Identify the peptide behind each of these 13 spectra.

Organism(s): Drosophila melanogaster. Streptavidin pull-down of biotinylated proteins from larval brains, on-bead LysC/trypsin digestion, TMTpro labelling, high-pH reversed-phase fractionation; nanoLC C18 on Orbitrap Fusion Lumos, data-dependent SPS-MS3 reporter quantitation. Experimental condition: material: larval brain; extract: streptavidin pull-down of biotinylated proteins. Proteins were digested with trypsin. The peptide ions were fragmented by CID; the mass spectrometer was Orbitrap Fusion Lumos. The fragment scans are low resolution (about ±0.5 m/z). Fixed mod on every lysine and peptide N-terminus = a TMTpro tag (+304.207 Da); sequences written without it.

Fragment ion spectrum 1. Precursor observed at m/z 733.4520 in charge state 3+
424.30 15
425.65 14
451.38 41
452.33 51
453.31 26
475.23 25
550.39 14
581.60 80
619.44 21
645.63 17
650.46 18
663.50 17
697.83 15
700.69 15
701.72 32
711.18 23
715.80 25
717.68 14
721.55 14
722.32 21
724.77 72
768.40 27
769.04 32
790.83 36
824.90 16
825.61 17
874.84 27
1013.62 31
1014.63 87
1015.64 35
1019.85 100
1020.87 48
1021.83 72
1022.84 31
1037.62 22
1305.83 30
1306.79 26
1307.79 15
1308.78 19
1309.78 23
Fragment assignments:
y1	451.38
y2	550.39
y3	663.50
y6	1037.62
b3++	475.23
b5++	581.60
b6++	645.63
b7++	711.18
b8++	768.40
b9++	824.90
b10++	874.84
Assignment: LKVPDQMDIVK (confidence 0.99)
Formula: C81[13C]21H175N17[15N]6O26S
Monoisotopic mass: 2197.3326 Da
Cleavages seen: 7 of 10
Precursor neutral mass: 2197.334 Da

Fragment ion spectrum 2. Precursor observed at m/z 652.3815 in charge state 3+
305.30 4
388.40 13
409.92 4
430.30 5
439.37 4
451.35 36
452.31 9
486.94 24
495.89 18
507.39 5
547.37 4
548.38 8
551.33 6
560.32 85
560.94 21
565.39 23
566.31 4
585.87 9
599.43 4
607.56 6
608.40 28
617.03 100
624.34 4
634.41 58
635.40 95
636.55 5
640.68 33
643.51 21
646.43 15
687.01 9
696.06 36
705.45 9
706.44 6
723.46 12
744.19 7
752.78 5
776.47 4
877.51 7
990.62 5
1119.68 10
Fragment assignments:
y1	451.35
y2	565.39
y4	723.46
b4	705.45
b5	776.47
b6	877.51
b6++	439.37
b7	990.62
b7++	495.89
b8	1119.68
b8++	560.32
b9++	617.03
b11++	696.06
y2-H2O	547.37
y2-NH3	548.38
y3-H2O	634.41
y3-NH3	635.40
b6-H2O++	430.30
b7-H2O++	486.94
b8-H2O++	551.33
b10-H2O++	643.51
b11-H2O++	687.01
p-H2O+++	646.43
y1 iso1	452.31
y2 iso1	566.31
y3-NH3 iso1	636.55
Assignment: LATDATLELASNK (confidence 0.99)
Formula: C73[13C]14H149N17[15N]4O28
Monoisotopic mass: 1954.1232 Da
Cleavages seen: 8 of 12
Precursor neutral mass: 1954.123 Da

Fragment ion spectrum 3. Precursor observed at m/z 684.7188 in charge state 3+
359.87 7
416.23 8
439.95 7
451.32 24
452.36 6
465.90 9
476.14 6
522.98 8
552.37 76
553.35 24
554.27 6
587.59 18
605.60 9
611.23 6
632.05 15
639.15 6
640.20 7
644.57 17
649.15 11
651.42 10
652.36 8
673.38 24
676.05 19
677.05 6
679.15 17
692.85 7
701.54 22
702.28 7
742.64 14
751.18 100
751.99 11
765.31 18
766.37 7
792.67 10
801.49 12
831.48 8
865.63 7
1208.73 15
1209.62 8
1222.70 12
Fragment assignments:
y1	451.32
y2	552.37
y3	651.42
y8++	611.23
b3++	359.87
b4	831.48
b4++	416.23
b5++	465.90
b6++	522.98
b7++	587.59
b8++	644.57
b9++	701.54
b10++	751.18
y2 iso1	553.35
Assignment: FHEIVNENNVTK (confidence 0.99)
Formula: C79[13C]14H148N20[15N]4O27
Monoisotopic mass: 2051.1297 Da
Cleavages seen: 9 of 11
Precursor neutral mass: 2051.135 Da

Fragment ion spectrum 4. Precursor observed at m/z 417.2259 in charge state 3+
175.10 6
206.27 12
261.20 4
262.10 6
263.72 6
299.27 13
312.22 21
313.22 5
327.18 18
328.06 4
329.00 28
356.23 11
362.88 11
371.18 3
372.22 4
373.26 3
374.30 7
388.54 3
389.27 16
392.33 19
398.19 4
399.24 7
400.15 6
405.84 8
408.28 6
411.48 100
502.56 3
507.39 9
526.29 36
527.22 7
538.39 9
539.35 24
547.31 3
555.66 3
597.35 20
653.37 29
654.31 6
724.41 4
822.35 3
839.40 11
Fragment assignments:
y1	175.10
y2	312.22
y3++	206.27
y4	526.29
y4++	263.72
y5	597.35
y5++	299.27
y6++	356.23
b1	392.33
b2	539.35
b3	653.37
b3++	327.18
b4	724.41
b4++	362.88
b5	839.40
b7++	538.39
y4 iso1	527.22
b3 iso1	654.31
Assignment: SFNADVHR (confidence 0.99)
Formula: C48[13C]7H85N15[15N]2O16
Monoisotopic mass: 1248.6536 Da
Cleavages seen: 7 of 7
Precursor neutral mass: 1248.656 Da

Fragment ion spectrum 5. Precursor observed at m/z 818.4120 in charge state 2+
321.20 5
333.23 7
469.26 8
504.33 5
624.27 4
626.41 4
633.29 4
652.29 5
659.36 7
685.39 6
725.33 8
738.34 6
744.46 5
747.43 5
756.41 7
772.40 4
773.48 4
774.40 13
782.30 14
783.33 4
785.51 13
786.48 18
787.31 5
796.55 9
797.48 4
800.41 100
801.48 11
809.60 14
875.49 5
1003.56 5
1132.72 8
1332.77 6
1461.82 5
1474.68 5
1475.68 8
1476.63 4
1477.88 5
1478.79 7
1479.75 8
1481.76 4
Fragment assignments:
y5	633.29
y7	875.49
b6	1003.56
b7	1132.72
b9	1332.77
b10	1461.82
p-H2O++	809.60
Assignment: AQQELEEAEER (confidence 0.90)
Formula: C61[13C]7H111N17[15N]2O27
Monoisotopic mass: 1634.8072 Da
Cleavages seen: 5 of 10
Precursor neutral mass: 1634.809 Da

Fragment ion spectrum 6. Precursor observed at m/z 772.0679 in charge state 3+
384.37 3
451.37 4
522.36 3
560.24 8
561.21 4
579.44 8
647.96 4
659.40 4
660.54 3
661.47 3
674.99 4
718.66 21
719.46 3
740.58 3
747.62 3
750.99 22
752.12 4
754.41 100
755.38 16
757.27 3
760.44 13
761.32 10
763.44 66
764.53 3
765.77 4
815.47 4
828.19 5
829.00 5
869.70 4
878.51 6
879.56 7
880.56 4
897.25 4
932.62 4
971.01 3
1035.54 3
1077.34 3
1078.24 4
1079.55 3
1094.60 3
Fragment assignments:
y1	451.37
y2	522.36
y5	879.56
y8++	647.96
b10++	718.66
y5 iso1	880.56
Assignment: EGDEVSVHYDPM(ox)IAK (confidence 0.90)
Formula: C89[13C]14H162N20[15N]4O33S
Monoisotopic mass: 2313.1808 Da
Cleavages seen: 4 of 14
Precursor neutral mass: 2313.182 Da

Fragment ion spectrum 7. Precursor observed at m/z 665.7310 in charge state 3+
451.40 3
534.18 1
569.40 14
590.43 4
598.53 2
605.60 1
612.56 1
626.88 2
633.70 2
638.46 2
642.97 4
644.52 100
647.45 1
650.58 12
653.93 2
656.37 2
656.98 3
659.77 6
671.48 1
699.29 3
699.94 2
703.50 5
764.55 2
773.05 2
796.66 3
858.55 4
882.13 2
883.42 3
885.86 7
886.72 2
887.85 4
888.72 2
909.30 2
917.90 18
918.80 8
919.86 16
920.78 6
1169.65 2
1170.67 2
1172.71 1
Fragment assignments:
y1	451.40
y4	858.55
y6++	703.50
y8++	796.66
b3	590.43
b5++	569.40
b6++	642.97
b8++	773.05
Assignment: VADKDFLM(ox)K (confidence 0.99)
Formula: C72[13C]21H154N14[15N]6O24S
Monoisotopic mass: 1994.1692 Da
Cleavages seen: 5 of 8
Precursor neutral mass: 1994.171 Da

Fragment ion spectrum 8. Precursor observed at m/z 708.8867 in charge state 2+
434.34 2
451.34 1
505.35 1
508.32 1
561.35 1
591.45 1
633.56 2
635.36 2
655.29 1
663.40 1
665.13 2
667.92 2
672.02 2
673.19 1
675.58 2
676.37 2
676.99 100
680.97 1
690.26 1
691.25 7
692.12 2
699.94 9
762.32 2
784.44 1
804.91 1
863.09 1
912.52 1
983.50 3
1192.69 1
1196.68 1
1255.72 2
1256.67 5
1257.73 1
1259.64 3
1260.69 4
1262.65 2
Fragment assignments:
y6	983.50
b3	633.56
p-H2O++	699.94
Assignment: EAQEM(ox)GK (confidence 0.90)
Formula: C47[13C]14H103N11[15N]4O20S
Monoisotopic mass: 1415.7576 Da
Cleavages seen: 2 of 6
Precursor neutral mass: 1415.759 Da

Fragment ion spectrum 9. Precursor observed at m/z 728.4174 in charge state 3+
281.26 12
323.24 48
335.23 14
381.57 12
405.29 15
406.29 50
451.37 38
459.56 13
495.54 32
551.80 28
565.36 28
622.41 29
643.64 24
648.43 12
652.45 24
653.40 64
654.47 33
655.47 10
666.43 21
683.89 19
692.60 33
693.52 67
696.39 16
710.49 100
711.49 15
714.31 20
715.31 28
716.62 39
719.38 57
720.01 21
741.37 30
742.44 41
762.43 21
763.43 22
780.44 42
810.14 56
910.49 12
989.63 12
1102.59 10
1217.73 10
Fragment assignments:
y1	451.37
y2	565.36
y3	666.43
y4	780.44
b3	622.41
b4	719.38
b7	989.63
b7++	495.54
b8	1102.59
b8++	551.80
b9	1217.73
b13++	810.14
y3-H2O	648.43
y4-H2O	762.43
y4-NH3	763.43
b11-H2O++	693.52
Assignment: FGIPQAAIDSVNTNK (confidence 0.99)
Formula: C85[13C]14H161N21[15N]4O29
Monoisotopic mass: 2182.2243 Da
Cleavages seen: 9 of 14
Precursor neutral mass: 2182.230 Da

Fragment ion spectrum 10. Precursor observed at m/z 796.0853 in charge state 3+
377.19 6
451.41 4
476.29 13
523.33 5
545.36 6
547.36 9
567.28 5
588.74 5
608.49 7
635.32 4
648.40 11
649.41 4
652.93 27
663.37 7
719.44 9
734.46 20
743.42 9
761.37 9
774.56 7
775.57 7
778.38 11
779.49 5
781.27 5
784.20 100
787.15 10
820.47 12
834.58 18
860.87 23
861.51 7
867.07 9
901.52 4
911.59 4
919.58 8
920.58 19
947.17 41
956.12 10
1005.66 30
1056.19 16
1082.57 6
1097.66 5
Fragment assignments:
y3	377.19
y4	476.29
y5	547.36
y6	648.40
y7	719.44
y8	820.47
y9	919.58
y10	1082.57
b4	663.37
b6	861.51
b11++	652.93
b12++	734.46
b13++	784.20
b14++	834.58
b16++	920.58
b17++	956.12
b18++	1005.66
b19++	1056.19
y9-H2O	901.52
b10-H2O++	608.49
b15-H2O++	860.87
b16-H2O++	911.59
b17-H2O++	947.17
b20-H2O++	1097.66
Assignment: ADATPTDLSGAYVTATAVTTR (confidence 0.99)
Formula: C96[13C]7H169N25[15N]2O37
Monoisotopic mass: 2385.2348 Da
Cleavages seen: 11 of 20
Precursor neutral mass: 2385.234 Da

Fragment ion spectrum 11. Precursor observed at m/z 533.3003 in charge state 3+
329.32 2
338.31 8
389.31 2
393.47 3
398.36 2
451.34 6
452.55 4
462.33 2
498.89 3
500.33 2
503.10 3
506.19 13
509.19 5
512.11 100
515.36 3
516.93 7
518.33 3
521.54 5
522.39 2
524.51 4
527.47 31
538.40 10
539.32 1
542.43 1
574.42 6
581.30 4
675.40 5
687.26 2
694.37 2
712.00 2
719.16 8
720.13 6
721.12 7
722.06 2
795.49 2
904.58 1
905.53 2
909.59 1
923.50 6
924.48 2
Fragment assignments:
y1	451.34
y2	538.40
y3	675.40
y3++	338.31
y5	904.58
b2	581.30
b3	694.37
b4	795.49
b4++	398.36
b5	923.50
b4-H2O++	389.31
b5-H2O	905.53
p-H2O+++	527.47
y2 iso1	539.32
b5 iso1	924.48
Assignment: M(ox)EITQHSK (confidence 0.99)
Formula: C56[13C]14H118N14[15N]4O21S
Monoisotopic mass: 1596.8791 Da
Cleavages seen: 6 of 7
Precursor neutral mass: 1596.879 Da

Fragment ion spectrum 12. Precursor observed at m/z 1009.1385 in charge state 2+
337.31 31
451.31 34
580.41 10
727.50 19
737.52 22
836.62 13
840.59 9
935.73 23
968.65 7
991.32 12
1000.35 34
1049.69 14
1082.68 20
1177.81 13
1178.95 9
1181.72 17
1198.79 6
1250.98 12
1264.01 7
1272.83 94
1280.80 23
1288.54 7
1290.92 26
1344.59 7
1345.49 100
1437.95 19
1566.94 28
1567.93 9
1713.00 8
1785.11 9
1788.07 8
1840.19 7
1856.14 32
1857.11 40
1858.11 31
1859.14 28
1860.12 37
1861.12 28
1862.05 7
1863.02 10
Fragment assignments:
y1	451.31
y2	580.41
y3	727.50
y4	840.59
y5	968.65
y6	1082.68
y7	1181.72
y8	1280.80
b1	737.52
b2	836.62
b3	935.73
b4	1049.69
b5	1177.81
b6	1290.92
b7	1437.95
b8	1566.94
b6-H2O	1272.83
p-H2O++	1000.35
b5 iso1	1178.95
b8 iso1	1567.93
Assignment: KVVNQLFEK (confidence 0.99)
Formula: C75[13C]21H160N16[15N]6O23
Monoisotopic mass: 2016.2553 Da
Cleavages seen: 8 of 8
Precursor neutral mass: 2016.262 Da

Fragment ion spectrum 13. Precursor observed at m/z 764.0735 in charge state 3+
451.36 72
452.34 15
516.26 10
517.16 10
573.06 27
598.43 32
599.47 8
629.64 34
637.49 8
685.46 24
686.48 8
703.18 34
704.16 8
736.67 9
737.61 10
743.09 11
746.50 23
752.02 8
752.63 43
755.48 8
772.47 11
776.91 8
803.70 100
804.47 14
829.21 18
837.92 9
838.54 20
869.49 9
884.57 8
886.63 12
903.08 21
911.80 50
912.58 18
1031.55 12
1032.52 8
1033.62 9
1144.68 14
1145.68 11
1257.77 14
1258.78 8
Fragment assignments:
y1	451.36
y2	598.43
y3	685.46
y4	772.47
y5	886.63
y6	1033.62
y11++	829.21
b6	884.57
b7	1031.55
b7++	516.26
b8	1144.68
b8++	573.06
b9	1257.77
b9++	629.64
b10++	703.18
b12++	803.70
y4-NH3	755.48
y5-NH3	869.49
b13-H2O++	837.92
b14-H2O++	911.80
y1 iso1	452.34
y2 iso1	599.47
y3 iso1	686.48
b7 iso1	1032.52
b8 iso1	1145.68
b9 iso1	1258.78
Assignment: SGANSYFLLM(ox)NSSFK (confidence 0.99)
Formula: C91[13C]14H162N20[15N]4O30S
Monoisotopic mass: 2289.1960 Da
Cleavages seen: 10 of 14
Precursor neutral mass: 2289.199 Da